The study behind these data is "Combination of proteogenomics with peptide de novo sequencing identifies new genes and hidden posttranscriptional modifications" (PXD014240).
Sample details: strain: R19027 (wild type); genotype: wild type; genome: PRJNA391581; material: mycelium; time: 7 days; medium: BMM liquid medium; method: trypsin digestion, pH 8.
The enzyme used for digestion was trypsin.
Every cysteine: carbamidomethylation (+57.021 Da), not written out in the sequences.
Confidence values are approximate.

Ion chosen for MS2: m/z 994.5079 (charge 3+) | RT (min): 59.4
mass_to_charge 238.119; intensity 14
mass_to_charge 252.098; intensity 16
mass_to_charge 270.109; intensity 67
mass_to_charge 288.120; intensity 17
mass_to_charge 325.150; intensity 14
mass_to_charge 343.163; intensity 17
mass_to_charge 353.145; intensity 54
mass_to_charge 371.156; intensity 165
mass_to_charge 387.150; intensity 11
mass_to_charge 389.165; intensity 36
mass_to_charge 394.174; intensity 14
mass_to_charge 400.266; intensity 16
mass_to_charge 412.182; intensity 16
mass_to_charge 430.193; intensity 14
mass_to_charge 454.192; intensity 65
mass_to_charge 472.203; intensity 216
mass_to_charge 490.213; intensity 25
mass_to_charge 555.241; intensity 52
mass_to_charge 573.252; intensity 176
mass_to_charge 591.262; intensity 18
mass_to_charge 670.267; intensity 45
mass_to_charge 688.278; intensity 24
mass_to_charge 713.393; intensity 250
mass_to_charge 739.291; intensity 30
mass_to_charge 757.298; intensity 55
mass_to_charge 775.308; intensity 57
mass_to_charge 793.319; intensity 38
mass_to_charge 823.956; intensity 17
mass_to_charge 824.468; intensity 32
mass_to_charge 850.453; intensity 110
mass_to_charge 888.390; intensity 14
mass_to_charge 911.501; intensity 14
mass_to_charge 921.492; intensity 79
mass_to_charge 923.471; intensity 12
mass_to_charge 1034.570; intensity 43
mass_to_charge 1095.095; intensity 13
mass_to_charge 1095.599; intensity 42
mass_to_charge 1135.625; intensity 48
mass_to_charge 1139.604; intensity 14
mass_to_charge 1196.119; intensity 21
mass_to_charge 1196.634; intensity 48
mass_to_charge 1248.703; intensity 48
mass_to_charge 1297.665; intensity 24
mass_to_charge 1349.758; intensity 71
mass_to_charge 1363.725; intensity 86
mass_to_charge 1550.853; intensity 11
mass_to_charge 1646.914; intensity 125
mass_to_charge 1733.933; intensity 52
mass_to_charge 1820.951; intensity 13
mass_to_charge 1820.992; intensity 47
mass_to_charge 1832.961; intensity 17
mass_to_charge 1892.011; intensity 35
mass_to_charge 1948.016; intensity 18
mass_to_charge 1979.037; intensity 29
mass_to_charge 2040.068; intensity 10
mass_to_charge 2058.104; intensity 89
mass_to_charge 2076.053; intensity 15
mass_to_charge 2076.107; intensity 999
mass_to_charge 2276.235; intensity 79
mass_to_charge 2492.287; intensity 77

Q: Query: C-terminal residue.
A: Lysine, K.

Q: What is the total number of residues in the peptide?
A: The peptide has 29 residues.

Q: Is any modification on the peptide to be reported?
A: Yes, it bears acetylation on the N-terminus.

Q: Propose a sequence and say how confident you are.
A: [+42.0106]-GSTTTTDSLPSASSPSLTLTLAHPSERPK - 99%

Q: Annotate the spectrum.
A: b3-H2O 270.109, b3 288.120, internal PSAS 343.163, b4-H2O 371.156, b4 389.165, y3 400.266, internal PSASS 430.193, b5-H2O 472.203, b5 490.213, b6-H2O 573.252, b6 591.262, b7-H2O 688.278, y6 713.393, b8-H2O 775.308, b8 793.319, y15(2+) 823.956, y7 850.453, b9-H2O 888.390, y8 921.492, y9 1034.570, y21(2+) 1095.095, y10 1135.625, y23(2+) 1196.119, y11 1248.703, y12 1349.758, y15 1646.914, y16 1733.933, y17 1820.992, y18 1892.011, y19 1979.037, y20-H2O 2058.104, y20 2076.107, y22 2276.235, y24 2492.287

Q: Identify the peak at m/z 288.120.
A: Ion b3 is the peak at m/z 288.120: the first 3 residues (GST), charge 1+.

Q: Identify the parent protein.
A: LYC1 C-terminal domain-containing protein (SMACR_03064, A0A8S8ZV68), residues 2 to 30.